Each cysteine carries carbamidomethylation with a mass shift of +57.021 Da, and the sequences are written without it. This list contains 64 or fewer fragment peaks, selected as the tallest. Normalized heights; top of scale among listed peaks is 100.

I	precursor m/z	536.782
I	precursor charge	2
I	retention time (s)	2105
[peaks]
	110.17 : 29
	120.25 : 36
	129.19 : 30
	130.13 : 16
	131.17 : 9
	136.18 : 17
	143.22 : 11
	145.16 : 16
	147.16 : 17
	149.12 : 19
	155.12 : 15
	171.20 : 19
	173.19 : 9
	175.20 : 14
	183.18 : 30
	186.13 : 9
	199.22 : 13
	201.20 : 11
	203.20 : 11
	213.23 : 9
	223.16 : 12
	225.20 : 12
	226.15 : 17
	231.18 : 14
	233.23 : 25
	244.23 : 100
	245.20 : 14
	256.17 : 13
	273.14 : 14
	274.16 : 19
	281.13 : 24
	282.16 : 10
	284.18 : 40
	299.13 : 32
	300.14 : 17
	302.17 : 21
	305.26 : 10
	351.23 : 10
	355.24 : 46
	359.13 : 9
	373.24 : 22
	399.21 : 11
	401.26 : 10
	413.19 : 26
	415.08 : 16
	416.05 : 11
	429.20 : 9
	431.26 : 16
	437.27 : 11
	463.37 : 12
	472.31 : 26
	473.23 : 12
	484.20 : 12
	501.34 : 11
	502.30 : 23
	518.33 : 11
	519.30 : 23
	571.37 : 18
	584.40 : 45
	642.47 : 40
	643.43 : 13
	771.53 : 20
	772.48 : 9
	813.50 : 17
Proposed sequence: (+42.01)-SATEAVVEPK
ID confidence: high, 99%
Modified residues: acetylation on the N-terminus
Elemental formula: C46H77N11O18
Intensity explained: 45%
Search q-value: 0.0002
Identified fragments:
mz,ion
129.19,y1-H2O
147.16,y1
173.19,a2
183.18,b2-H2O
201.20,b2
244.23,y2
274.16,a3
284.18,b3-H2O
302.17,b3
355.24,y3-H2O
373.24,y3
413.19,b4-H2O
431.26,b4
472.31,y4
484.20,b5-H2O
502.30,b5
571.37,y5
642.47,y6
643.43,y6 isotope
771.53,y7
772.48,y7 isotope

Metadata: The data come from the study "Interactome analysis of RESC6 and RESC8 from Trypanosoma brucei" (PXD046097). In terms of species, the sample is from Trypanosoma brucei. The study asks how the organizer protein RESC14 shapes protein interactions within the RNA editing substrate binding complex in Trypanosoma brucei mitochondria. RESC6 and RESC8 were TurboID-tagged in a RESC14 RNAi background, biotinylated mitochondrial proteins were pulled down with streptavidin, and the parental 29-13 cells served as the negative control. Conditions of this sample: strain: procyclic form 29-13; material: mitochondrial extract; extract: streptavidin pulldown of biotinylated proteins; genotype: RESC8-TurboID, RESC14 RNAi. Proteins were proteolysed with trypsin. These are HCD spectra acquired on Orbitrap Fusion Lumos. The fragment scans are low resolution (about ±0.5 m/z).